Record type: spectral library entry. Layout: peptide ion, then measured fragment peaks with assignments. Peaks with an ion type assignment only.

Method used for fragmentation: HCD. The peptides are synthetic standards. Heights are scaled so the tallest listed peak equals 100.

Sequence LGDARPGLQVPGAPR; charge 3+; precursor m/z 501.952
143.118 2 a(2)
155.082 1 internal PG
171.113 5 b(2)
175.119 1 y(1)
249.145 42 y(5)++
286.139 2 b(3)
298.680 2 y(6)++
390.722 2 b(8)++
396.225 1 internal PGLQ
400.231 9 y(4)
445.745 1 b(9)-H2O++
446.240 2 b(9)-NH3++
454.752 39 b(9)++
480.255 2 y(5)-NH3
495.776 1 b(10)-NH3++
496.288 2 y(10)++
497.284 100 y(5)
504.286 10 b(10)++
513.279 4 b(5)
574.341 1 y(11)++
596.353 8 y(6)
609.857 11 y(12)++
667.371 16 y(13)++
687.368 3 y(14)-NH3++
695.882 30 y(14)++
724.412 1 y(7)
780.438 7 b(8)
880.501 1 a(9)
908.496 26 b(9)
979.570 5 a(10)
1007.565 15 b(10)
Match probability: 99%

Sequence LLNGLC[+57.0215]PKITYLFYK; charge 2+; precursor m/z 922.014
120.081 21 F immonium
129.102 40 y(1)-H2O
130.086 11 y(1)-NH3
136.076 21 Y immonium
147.113 37 y(1)
199.181 17 a(2)
226.155 11 internal PK
227.175 9 b(2)
285.156 12 internal LNG
292.166 10 y(2)-H2O
310.176 76 y(2)
381.213 10 b(4)-NH3
398.240 31 b(4)
457.246 39 y(3)
483.331 19 a(5)
511.326 12 b(5)
570.332 13 y(4)
643.364 9 a(6)
666.857 17 y(10)++
671.356 14 b(6)
693.895 9 b(12)++
716.437 16 internal PKITYL
723.400 11 y(11)++
733.398 9 y(5)
751.909 28 y(12)++
800.421 16 y(13)-NH3++
808.929 100 y(13)++
834.446 17 y(6)
865.476 22 y(14)++
913.003 21 prec-H2O++
913.512 45 prec-NH3++
947.534 9 y(7)
1172.670 86 y(9)
1273.703 15 b(11)
1332.703 66 y(10)
1386.780 26 b(12)
1502.811 14 y(12)
1533.854 21 b(13)
1616.846 9 y(13)
1617.855 11 y(13) M+1
Match probability: 99%